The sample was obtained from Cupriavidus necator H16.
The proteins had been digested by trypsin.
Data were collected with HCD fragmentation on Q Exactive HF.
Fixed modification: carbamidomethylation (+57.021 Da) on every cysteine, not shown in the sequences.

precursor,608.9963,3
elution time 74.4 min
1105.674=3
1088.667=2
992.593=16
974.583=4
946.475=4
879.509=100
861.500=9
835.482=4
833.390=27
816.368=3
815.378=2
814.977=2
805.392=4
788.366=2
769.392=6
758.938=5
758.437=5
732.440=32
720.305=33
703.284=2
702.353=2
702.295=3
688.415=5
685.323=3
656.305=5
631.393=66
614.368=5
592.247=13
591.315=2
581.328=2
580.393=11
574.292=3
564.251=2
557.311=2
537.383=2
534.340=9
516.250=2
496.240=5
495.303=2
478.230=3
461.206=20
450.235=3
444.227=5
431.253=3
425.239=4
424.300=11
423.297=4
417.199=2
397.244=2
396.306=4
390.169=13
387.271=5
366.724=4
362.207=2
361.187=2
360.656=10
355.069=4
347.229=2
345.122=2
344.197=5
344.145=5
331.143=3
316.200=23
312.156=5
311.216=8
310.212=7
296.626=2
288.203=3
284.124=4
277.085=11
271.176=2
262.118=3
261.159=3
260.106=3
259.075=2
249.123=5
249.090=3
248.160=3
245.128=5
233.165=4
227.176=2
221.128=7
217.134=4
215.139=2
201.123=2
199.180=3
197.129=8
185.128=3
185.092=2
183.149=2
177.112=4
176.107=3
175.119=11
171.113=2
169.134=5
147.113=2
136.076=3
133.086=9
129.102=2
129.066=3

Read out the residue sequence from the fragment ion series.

The uncharged mass of the precursor at m/z 608.9963 (3+) is 1823.967 Da.

y series read C-terminus first; origin at water plus a proton (19.018):
y1 175.119: +156.101 = R
y2 288.203: +113.084 = L/I
y3 387.271: +99.068 = V
y4 534.340: +147.069 = F
y5 631.393: +97.053 = P
y6 732.440: +101.047 = T
y7 879.509: +147.069 = F
y8 992.593: +113.084 = L/I
y9 1105.674: +113.081 = L/I
Intact peptide (MH+) less the final y ion: 719.30 = a gap, not read here

b fragments, read from the N-terminus, starting with one proton (1.007):
b2 277.085: +276.078 = a gap (could be E + M(+15.99), in either order)
b3 390.169: +113.084 = L/I
b4 461.206: +71.037 = A
b5 592.247: +131.041 = M
b6 720.305: +128.058 = Q
b7 833.390: +113.085 = L/I
b8 946.475: +113.085 = L/I

That gives (276.078 Da)LAMQLLFTPFVLR; these steps do not settle the rest. Each L may be isoleucine.

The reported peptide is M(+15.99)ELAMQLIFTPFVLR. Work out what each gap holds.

276.078: M(+15.99)E, 276.078 by calculation
Calculated mass 1823.968 Da; observed 1823.967 Da.

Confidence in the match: 99%
Identified fragments: 175.12 [y1]; 185.13 [int LA]; 199.18 [int LI-28]; 217.13 [int PF-28]; 221.13 [int FT-28]; 227.18 [int LI]; 233.17 [int IF-28]; 245.13 [int PF]; 249.09 [a2]; 249.12 [int FT]; 259.08 [b2-18]; 260.11 [int MQ]; 261.16 [int IF]; 271.18 [y2-17]; 277.09 [b2]; 288.20 [y2]; 316.20 [y5^2]; 331.14 [int AMQ]; 344.20 [int PFV]; 362.21 [int IFT]; 366.72 [y6^2]; 387.27 [y3]; 390.17 [b3]; 431.25 [y7-18^2]; 444.23 [int LAMQ]; 461.21 [b4]; 534.34 [y4]; 564.25 [a5]; 592.25 [b5]; 614.37 [y5-17]; 631.39 [y5]; 656.31 [b6-64]; 702.30 [b6-18]; 703.28 [b6-17]; 720.31 [b6]; 732.44 [y6]; 769.39 [b7-64]; 805.39 [a7]; 815.38 [b7-18]; 816.37 [b7-17]; 833.39 [b7]; 861.50 [y7-18]; 879.51 [y7]; 946.48 [b8]; 974.58 [y8-18]; 992.59 [y8]; 1105.67 [y9]